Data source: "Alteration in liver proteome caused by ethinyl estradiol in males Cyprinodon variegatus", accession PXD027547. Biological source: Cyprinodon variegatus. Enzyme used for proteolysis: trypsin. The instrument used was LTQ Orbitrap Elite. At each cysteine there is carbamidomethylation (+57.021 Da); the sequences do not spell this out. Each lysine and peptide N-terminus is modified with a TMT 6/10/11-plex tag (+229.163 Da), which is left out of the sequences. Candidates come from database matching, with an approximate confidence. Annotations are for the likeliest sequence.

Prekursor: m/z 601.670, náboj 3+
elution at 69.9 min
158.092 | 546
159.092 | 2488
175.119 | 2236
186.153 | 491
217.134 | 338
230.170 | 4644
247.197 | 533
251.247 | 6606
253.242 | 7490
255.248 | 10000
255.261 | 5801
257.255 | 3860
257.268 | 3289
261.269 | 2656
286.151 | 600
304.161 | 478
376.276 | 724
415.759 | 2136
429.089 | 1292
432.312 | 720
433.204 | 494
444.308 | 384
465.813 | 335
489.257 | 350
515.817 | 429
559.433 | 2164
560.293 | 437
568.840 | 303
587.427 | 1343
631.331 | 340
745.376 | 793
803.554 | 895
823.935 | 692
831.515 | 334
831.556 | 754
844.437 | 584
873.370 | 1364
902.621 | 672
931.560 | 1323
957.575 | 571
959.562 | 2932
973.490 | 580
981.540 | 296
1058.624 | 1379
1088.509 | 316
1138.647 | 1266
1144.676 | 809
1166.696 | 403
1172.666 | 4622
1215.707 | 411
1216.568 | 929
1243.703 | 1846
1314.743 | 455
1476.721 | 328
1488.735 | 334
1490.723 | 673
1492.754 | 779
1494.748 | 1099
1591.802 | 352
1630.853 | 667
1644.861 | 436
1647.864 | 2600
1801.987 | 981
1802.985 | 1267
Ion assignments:
175.119 y1
304.161 y2
433.204 y3
873.370 y7
1216.568 y10
587.427 b1
831.556 b3
465.813 b4 2+
158.092 y1-NH3
286.151 y2-H2O
559.433 a1
803.554 a3
1802.985 precursor
230.170 intact tag
Top hit: KPFVPNNDEER
Posterior probability: 0.90
Calculated monoisotopic mass: 1801.9728 Da
From protein: SURF1-like protein (A0A3Q2GL36)
Protein's organism: Cyprinodon variegatus
Stretches of unproven order: P2-F3, P5-D8